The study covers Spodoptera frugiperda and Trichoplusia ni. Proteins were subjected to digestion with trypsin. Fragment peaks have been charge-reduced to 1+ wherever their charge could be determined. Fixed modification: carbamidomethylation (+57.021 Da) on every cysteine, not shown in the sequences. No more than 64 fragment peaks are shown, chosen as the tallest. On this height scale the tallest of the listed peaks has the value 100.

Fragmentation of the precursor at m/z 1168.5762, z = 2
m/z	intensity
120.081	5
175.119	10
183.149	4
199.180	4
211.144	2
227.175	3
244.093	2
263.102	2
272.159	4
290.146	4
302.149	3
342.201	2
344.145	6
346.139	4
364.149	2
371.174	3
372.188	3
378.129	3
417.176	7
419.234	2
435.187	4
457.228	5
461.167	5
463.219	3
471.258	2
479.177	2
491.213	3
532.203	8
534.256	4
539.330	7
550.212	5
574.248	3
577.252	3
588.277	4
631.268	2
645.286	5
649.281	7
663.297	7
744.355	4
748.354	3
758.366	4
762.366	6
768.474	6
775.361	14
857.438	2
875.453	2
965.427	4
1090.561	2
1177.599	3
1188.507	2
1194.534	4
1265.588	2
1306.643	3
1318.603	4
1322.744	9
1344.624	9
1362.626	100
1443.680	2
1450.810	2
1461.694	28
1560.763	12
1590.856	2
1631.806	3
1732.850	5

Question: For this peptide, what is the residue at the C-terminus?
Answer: It is arginine (R).

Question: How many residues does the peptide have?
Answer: 21 residues in total.

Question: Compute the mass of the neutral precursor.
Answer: 2335.138 Da, which is the difference m/z − 1.00728 multiplied by 2.

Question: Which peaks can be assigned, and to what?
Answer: 1362.626 -> y_12, 1461.694 -> y_13, 775.361 -> y_7, 1560.763 -> y_14, 175.119 -> y_1, 1344.624 -> y_12-H2O, 344.145 -> internal LDD, 1732.850 -> y_16, 120.081 -> imm F, 457.228 -> b_4, 758.366 -> b_7-H2O, 272.159 -> internal TAV, 588.277 -> internal PATQW(kyn), 435.187 -> internal DFTA, 1194.534 -> y_10, 346.139 -> internal DFT-H2O, 199.180 -> a_2, 965.427 -> y_8, 290.146 -> y_2, 1631.806 -> y_15, 227.175 -> b_2, 378.129 -> internal DDF, 491.213 -> internal LDDF, 577.252 -> y_5, 857.438 -> b_8-H2O, 342.201 -> b_3, 364.149 -> internal DFT, 875.453 -> b_8, 479.177 -> internal DDFT, 263.102 -> internal DF, 1443.680 -> y_13-H2O

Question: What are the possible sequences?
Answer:
1. ILDDFTAVVPATQW(kyn)PTGTEDR: 0.90

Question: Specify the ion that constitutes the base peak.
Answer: m/z 1362.626 = y_12; the last 12 residues (PATQWPTGTEDR), charge 1+.

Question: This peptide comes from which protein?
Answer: SFRICE_001176 (LOC126910790, A0A2H1VJ73, Spodoptera frugiperda), residues 98 to 118.